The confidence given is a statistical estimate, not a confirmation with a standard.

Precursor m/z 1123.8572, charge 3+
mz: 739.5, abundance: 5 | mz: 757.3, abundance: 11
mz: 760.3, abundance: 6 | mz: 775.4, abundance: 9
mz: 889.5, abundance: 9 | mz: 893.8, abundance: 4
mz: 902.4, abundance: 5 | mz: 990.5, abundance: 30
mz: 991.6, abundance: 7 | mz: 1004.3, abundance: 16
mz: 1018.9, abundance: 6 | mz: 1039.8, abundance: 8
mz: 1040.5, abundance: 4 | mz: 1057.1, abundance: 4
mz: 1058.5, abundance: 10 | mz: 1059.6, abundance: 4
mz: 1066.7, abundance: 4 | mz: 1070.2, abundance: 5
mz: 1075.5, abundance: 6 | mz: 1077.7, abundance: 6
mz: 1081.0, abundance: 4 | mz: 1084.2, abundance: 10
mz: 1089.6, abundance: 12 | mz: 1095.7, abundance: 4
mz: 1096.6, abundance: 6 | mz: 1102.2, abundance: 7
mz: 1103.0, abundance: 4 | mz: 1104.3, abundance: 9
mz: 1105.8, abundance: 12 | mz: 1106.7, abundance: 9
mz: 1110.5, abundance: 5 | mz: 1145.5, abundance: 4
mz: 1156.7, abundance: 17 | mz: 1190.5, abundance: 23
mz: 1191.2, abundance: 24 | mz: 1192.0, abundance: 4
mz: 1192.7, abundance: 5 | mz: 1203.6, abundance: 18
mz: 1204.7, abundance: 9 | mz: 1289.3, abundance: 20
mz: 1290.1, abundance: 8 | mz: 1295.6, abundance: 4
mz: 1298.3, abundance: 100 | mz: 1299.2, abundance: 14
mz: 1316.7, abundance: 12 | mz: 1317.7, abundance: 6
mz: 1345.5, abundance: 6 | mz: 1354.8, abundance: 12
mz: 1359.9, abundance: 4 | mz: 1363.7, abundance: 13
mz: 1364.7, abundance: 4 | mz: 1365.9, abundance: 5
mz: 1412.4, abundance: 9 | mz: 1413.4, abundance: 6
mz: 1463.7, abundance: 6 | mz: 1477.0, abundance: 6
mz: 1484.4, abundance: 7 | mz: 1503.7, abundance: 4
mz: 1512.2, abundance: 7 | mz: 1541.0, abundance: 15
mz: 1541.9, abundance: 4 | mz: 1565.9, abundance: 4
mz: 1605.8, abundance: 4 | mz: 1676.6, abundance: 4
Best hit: SSATAEDLPDASFAGQQETFLNVTEEDLLDR (confidence 0.99)
Chemical formula: C143H221N37O57; Monoisotopic mass: 3368.5532 Da; Cleavages seen: 16 of 30; Source protein: Phosphoenolpyruvate synthase (ppsA, A0A558G8R4); Residues: 114-144; Order taken from the database: S1-T4, A5-E6, P9-A11, G15-T19, E25-L28, D30-R31
Ions assigned:
1298.3  y23^2+
990.5  y8
1190.5  b23^2+
1289.3  y23-18^2+
1203.6  y10
1156.7  y20^2+
1004.3  y17^2+
1541.0  b29^2+
1363.7  b14
1354.8  y24^2+
1089.6  y9
1316.7  y11
757.3  b8-18
1084.2  b21^2+
1058.5  b11
775.4  b8
1204.7  y10 iso1
1412.4  y25^2+
1104.3  y19-18^2+
889.5  y7
1039.8  y18^2+
1484.4  b28^2+
1512.2  y27^2+
991.6  y8 iso1
1317.7  y11 iso1
1463.7  y12
1040.5  b11-18
1059.6  b11 iso1
1145.5  b12
1364.7  b14 iso1

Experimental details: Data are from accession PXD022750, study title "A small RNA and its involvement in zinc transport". Biological source: Haloferax volcanii. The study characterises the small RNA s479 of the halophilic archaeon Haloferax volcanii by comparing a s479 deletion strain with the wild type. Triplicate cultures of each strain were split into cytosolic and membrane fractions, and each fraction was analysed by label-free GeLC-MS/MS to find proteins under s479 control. Conditions of this sample: strain: H66; genotype: wild type; material: cells; extract: cytosolic fraction; medium: Hv-Ca medium with uracil; time: exponential phase (OD650 0.6-0.74). The digest was prepared with trypsin. For these measurements the instrument was LTQ Orbitrap Velos and fragmentation was done by CID. Fragments were measured at unit resolution, so match them within 0.5 m/z.